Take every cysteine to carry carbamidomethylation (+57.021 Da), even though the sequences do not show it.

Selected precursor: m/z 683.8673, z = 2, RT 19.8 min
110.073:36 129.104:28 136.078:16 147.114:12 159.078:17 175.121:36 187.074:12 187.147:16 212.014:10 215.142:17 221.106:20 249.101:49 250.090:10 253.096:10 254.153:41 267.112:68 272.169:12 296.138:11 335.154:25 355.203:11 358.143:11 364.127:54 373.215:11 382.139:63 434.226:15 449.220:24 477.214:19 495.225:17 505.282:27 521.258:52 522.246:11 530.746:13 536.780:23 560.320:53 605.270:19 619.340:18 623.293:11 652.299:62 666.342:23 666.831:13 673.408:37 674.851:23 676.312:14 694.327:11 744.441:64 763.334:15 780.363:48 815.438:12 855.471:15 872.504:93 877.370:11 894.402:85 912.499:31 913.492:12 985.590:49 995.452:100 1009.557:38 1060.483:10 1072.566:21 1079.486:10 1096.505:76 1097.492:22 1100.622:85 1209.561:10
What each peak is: 175.121 (y1); 560.320 (y5); 673.408 (y6); 744.441 (y7); 872.504 (y8); 985.590 (y9); 1100.622 (y10); 619.340 (y11^2); 267.112 (b2); 382.139 (b3); 495.225 (b4); 623.293 (b5); 694.327 (b6); 855.471 (y8-NH3); 249.101 (b2-H2O); 364.127 (b3-H2O); 477.214 (b4-H2O); 605.270 (b5-H2O); 676.312 (b6-H2O); 674.851 (precursor-H2O^2); 159.078 (int. GT); 253.096 (int. HD); 110.073 (imm H)
Candidates, best first: {"EHDIQALGTQVR": "99%"}
Explained intensity: 46%
Protein match: Spectrin beta chain, non-erythrocytic 1 (SPTBN1, Q01082)
Protein positions: 1850-1861
Peptide ends: one end was not made by the enzyme

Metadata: Taxon: Homo sapiens. Urea lysis, FASP trypsin digestion; nanoLC (EASY nLC 1200, 30 cm C18, 150 min gradient) on Q Exactive HF-X, data-dependent acquisition, HCD top 60. Experimental condition: strain: HK-2; material: cells. The proteins had been digested by trypsin. Fragmentation mode: HCD.